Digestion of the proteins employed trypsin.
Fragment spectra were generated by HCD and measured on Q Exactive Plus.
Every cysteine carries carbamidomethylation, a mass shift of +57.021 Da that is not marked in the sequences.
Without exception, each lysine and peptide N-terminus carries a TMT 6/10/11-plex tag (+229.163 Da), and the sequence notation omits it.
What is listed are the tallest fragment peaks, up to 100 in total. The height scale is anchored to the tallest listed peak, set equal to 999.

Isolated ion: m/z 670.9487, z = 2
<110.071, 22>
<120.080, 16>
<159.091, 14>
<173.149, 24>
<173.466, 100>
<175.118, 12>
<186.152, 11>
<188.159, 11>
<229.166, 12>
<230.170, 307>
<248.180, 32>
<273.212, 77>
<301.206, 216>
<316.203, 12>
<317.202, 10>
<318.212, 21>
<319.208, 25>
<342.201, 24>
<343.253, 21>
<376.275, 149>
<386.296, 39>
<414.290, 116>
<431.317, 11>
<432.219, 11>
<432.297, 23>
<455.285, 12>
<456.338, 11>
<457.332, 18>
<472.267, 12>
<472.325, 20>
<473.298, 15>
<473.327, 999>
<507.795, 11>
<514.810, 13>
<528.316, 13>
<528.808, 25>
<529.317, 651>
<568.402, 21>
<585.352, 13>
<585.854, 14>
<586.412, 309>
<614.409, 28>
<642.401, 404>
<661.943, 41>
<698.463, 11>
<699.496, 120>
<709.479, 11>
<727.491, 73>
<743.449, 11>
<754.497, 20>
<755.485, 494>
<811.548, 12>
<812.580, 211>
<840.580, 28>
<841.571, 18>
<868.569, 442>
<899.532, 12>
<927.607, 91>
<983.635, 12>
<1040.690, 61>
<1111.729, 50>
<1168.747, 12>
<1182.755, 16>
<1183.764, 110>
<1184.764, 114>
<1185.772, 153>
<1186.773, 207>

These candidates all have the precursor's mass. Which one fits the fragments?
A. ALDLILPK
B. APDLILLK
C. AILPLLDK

(A)
The counts of b and y ions that match are 13 for A, 4 for B and 5 for C.

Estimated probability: 0.99
What each peak is:
y(2)+	473.327
b(3)+	529.317
b(5)+	755.485
b(6)+	868.569
b(4)+	642.401
y(3)+	586.412
intact tag	230.170
b(1)+	301.206
y(5)+	812.580
y(1)+	376.275
y(4)+	699.496
b(2)+	414.290
y(6)+	927.607
a(1)+	273.212
a(5)+	727.491
y(7)+	1040.690
parent-H2O++	661.943
a(2)+	386.296
a(6)+	840.580
a(4)+	614.409
int LDL	342.201
y(3)-H2O+	568.402
int LDLI	455.285